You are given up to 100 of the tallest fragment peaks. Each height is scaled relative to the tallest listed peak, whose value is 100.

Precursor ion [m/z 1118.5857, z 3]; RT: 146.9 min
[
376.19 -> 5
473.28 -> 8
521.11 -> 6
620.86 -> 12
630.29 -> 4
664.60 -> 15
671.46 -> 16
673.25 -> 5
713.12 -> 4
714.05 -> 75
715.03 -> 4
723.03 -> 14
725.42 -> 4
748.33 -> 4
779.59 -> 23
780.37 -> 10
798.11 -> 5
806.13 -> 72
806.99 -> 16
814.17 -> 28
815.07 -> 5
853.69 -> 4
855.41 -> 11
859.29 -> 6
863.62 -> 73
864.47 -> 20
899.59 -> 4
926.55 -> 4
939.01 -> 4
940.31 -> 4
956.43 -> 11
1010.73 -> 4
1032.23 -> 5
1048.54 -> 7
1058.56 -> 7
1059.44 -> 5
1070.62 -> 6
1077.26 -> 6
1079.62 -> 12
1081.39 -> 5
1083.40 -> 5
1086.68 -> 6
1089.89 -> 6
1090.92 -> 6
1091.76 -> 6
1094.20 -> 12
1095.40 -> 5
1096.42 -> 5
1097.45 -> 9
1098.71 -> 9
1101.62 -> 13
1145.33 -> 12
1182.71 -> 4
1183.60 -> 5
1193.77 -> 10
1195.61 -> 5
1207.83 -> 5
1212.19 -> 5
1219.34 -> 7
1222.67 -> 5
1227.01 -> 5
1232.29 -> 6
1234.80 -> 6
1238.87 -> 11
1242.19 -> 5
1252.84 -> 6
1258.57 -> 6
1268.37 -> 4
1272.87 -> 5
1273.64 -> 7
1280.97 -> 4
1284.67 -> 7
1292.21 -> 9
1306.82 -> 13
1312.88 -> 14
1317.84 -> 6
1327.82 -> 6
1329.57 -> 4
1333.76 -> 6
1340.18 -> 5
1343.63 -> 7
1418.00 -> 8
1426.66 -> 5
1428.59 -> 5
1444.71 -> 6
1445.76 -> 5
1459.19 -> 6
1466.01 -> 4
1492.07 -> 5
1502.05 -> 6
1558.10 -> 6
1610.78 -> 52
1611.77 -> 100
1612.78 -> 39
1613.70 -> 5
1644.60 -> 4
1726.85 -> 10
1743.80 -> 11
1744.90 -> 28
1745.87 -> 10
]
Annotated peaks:
| m/z | ion |
|---|---|
| 376.19 | y1 +K(+229.16) |
| 473.28 | y2 +P |
| 671.46 | y4 +PT |
| 1329.57 | y10 |
| 714.05 | y11++ +P |
| 1610.78 | y13 +PS |
| 806.13 | y13++ |
| 855.41 | y14++ +V |
| 1048.54 | y18++ |
| 1058.56 | b8 |
| 1145.33 | b9 +S |
| 1258.57 | b10 +L |
| 1444.71 | b12 +SV |
| 723.03 | b12++ |
| 779.59 | b13++ +L |
| 1743.80 | b15 +SV |
| 1070.62 | b19++ |
| 725.42 | b5-H2O |
| 814.17 | b14-H2O++ |
| 863.62 | b15-H2O++ |
| 1059.44 | b8 isotope |
| 1445.76 | b12 isotope |
Proposed peptide: (+229.16)-SLSPEDAESLSVLSVPSPDTANQEPTPK(+229.16)
Confidence: strong
Elemental formula: C139[13C]8H239N33[15N]2O53
Precursor mass error: +1.8 ppm
Intensity explained: 40%
Protein match: Microtubule-associated protein 1A (MAP1A, P78559)
Organism: Homo sapiens
Measured neutral mass: 3352.735 Da

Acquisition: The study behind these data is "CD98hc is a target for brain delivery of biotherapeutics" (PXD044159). Species sampled: Homo sapiens. Enzyme used for proteolysis: trypsin. How were the spectra acquired? On Orbitrap Fusion, using CID. Fragments were measured at unit resolution, so match them within 0.5 m/z.